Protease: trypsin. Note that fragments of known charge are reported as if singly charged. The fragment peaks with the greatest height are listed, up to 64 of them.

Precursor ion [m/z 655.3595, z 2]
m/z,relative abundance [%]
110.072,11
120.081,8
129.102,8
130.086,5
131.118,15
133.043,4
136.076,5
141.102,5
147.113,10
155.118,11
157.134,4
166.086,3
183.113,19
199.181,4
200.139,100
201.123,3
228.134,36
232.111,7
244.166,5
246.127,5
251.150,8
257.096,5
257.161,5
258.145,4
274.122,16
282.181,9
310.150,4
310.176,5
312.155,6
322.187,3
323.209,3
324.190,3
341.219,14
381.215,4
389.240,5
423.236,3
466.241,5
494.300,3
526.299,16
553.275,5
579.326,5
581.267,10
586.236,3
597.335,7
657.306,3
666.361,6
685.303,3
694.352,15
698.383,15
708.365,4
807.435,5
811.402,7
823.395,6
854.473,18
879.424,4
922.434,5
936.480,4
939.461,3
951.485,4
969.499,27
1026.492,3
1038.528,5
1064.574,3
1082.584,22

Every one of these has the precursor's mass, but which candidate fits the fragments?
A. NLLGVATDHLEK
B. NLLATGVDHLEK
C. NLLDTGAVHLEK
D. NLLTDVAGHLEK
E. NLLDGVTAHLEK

E.

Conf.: high
Fragment assignments: 110.072 [immonium H], 129.102 [y1-H2O+], 130.086 [y1-NH3+], 147.113 [y1+], 183.113 [internal VT-H2O], 200.139 [a2+], 201.123 [internal VT], 228.134 [b2+], 251.150 [internal HL], 258.145 [y2-H2O+], 310.150 [internal TAH], 322.187 [internal AHL], 323.209 [b3-H2O+], 324.190 [b3-NH3+], 341.219 [b3+], 389.240 [y3+], 423.236 [internal TAHL], 526.299 [y4+], 579.326 [y5-H2O+], 597.335 [y5+], 698.383 [y6+], 854.473 [y8+], 951.485 [y9-H2O+], 969.499 [y9+], 1064.574 [y10-H2O+], 1082.584 [y10+]